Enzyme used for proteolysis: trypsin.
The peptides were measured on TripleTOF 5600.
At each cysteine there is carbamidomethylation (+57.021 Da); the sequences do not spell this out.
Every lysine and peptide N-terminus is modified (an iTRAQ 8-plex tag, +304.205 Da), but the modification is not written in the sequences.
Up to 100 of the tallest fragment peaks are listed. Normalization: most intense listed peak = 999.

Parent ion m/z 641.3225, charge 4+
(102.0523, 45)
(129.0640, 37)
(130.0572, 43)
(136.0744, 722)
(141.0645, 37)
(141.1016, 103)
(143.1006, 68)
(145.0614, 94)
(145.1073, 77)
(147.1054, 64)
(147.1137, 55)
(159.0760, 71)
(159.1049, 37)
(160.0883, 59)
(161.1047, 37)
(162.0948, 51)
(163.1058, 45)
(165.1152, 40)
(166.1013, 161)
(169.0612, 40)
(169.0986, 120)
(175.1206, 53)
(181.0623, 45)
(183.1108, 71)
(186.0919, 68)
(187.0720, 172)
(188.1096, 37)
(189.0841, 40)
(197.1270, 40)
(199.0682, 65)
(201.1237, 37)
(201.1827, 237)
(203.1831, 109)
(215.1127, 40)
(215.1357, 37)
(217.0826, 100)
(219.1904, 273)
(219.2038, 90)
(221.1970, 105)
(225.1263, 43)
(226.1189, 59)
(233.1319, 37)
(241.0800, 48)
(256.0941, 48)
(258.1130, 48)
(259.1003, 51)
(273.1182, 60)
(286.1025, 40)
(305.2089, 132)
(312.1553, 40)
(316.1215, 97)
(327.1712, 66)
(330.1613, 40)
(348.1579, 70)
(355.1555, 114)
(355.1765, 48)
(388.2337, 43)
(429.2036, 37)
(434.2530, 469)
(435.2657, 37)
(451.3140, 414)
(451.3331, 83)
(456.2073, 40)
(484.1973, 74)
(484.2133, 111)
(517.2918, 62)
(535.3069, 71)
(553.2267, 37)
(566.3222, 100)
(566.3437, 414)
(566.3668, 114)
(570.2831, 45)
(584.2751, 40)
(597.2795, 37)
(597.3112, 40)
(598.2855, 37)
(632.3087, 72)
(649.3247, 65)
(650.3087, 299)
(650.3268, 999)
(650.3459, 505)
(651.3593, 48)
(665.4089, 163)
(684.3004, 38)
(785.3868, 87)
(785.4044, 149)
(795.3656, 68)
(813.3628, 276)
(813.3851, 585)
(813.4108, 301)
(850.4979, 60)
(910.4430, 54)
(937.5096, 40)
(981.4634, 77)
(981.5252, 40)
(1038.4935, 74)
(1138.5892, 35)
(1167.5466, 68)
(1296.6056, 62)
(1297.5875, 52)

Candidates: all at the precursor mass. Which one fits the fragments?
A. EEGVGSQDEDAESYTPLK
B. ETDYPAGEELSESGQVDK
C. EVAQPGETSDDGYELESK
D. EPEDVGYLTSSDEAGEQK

Answer B: ETDYPAGEELSESGQVDK. b and y ions matched: 2 for A, 13 for B, 2 for C and 2 for D.

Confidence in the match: secure
Interpreted peaks: y1 451.3140, y2 566.3437, y3 665.4089, y5 850.4979, y6 937.5096, b1 434.2530, b2 535.3069, b3 650.3268, b4 813.3851, b5 910.4430, b7 1038.4935, b8 1167.5466, b9 1296.6056, y4-H2O++ 388.2337, b2-H2O 517.2918, b3-H2O 632.3087, int(PAG) 226.1189, int(SGQ) 273.1182, immonium Y 136.0744, intact tag 305.2089